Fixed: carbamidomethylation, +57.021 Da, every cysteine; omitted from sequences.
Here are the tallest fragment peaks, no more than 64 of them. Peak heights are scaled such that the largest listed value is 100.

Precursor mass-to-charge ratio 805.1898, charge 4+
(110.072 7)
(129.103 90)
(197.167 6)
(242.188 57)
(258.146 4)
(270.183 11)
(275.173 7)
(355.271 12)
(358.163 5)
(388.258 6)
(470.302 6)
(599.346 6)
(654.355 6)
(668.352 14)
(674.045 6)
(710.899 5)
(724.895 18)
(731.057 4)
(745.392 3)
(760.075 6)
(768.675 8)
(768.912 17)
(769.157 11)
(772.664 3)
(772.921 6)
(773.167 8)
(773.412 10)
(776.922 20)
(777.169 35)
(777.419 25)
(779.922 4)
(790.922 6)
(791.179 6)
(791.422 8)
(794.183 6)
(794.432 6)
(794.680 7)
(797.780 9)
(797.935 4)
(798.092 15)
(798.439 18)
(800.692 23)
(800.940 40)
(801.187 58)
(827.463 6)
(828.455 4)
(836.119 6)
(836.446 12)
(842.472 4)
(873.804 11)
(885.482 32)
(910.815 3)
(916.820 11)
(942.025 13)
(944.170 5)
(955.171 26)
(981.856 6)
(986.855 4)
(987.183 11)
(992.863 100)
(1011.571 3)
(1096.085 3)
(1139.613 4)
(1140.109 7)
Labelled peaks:
m/z 992.86: y27+++
m/z 129.10: y1-H2O
m/z 801.19: precursor-NH3++++ M+1
m/z 242.19: b2
m/z 800.94: precursor-NH3++++
m/z 777.17: y28++++ M+1
m/z 885.48: y16++
m/z 955.17: y26+++
m/z 777.42: y28++++ M+2
m/z 800.69: precursor-H2O++++
m/z 776.92: y28++++
m/z 724.90: b13++
m/z 798.09: b22+++
m/z 668.35: b12++
m/z 942.03: y17++
m/z 355.27: b3
m/z 836.45: y23+++ M+1
m/z 873.80: y24+++
m/z 916.82: y25+++
m/z 797.78: y22+++
m/z 110.07: imm H
m/z 275.17: y2
m/z 1140.11: y21++ M+1
m/z 599.35: b5
m/z 836.12: y23+++
m/z 981.86: b27+++
m/z 470.30: b4
m/z 760.08: y21+++
m/z 388.26: y3
m/z 827.46: b7
m/z 674.05: y18+++
m/z 944.17: b26+++
m/z 358.16: LDE internal
m/z 797.94: y14-NH3++
m/z 258.15: y2-NH3
m/z 731.06: y20+++
m/z 1139.61: y21++
m/z 1096.09: y20++
Ranked matches:
1. IKLDELDLSGNHLSAIRPGSFQGLMHLQK	very high
Molecular formula: C142H233N41O42S | Error: +6.9 ppm | Explained intensity: 80% | Cleavages seen: 15 of 28 | Protein match: Leucine-rich repeat-containing protein 4C (LRRC4C, Q9HCJ2) | Taxon: Homo sapiens | Order taken from the database: G10-N11, S14-Q22, G23-H26, Q28-K29

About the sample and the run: organism=Homo sapiens. Fragmentation | HCD.